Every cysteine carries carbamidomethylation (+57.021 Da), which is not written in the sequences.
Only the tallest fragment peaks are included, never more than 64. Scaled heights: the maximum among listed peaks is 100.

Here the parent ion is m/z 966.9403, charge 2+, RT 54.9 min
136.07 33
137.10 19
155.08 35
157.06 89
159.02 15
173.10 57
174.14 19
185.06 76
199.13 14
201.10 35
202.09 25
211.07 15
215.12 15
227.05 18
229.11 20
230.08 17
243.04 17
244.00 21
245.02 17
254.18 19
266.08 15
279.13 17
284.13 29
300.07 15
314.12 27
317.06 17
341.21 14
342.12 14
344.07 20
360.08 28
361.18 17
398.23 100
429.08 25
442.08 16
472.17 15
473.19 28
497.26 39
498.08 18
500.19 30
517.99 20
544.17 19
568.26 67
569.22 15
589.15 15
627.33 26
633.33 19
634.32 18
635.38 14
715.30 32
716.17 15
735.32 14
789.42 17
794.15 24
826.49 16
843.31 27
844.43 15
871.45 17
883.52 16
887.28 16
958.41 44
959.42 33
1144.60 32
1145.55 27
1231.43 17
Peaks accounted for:
| m/z | ion |
|---|---|
| 155.08 | y1 +K(+8.01) |
| 284.13 | y2 +E |
| 398.23 | y3 +N |
| 497.26 | y4 +V |
| 568.26 | y5 +A |
| 715.30 | y6 +F |
| 843.31 | y7 +Q |
| 958.41 | y8 +D |
| 1144.60 | y9 +W |
| 1231.43 | y10 +S |
| 185.06 | b2 +AL |
| 314.12 | b3 +E |
| 429.08 | b4 +D |
| 544.17 | b5 +D |
| 789.42 | b8 +SAS |
| 266.08 | y2-H2O |
| 157.06 | a2 |
| 159.02 | immonium W |
| 569.22 | y5 isotope |
| 716.17 | y6 isotope |
| 844.43 | y7 isotope |
| 959.42 | y8 isotope |
| 1145.55 | y9 isotope |
Ranked matches:
- ALEDDSASWDQFAVNEK(+8.01) (prob. 0.99)
Modified residues: a heavy SILAC label on K17
Source protein: PAB1-binding protein 1 (PBP1, P53297)
Residues: 208-224
Species: Saccharomyces cerevisiae
Precursor neutral mass: 1931.866 Da

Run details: Origin (species): Saccharomyces cerevisiae. Chromatin pellets in 8 M urea, reduced/alkylated, Benzonase plus LysC then trypsin digestion, C18 desalting; 50 cm C18 nano-LC (nLC1000) on Orbitrap Fusion, HCD/EThcD fragmentation, ion-trap MS/MS, SILAC quantification. Experimental condition: material: chromatin fraction. Protein digestion was performed with trypsin. Measured on Orbitrap Fusion (HCD). MS2 resolution: low (0.5 m/z tolerance).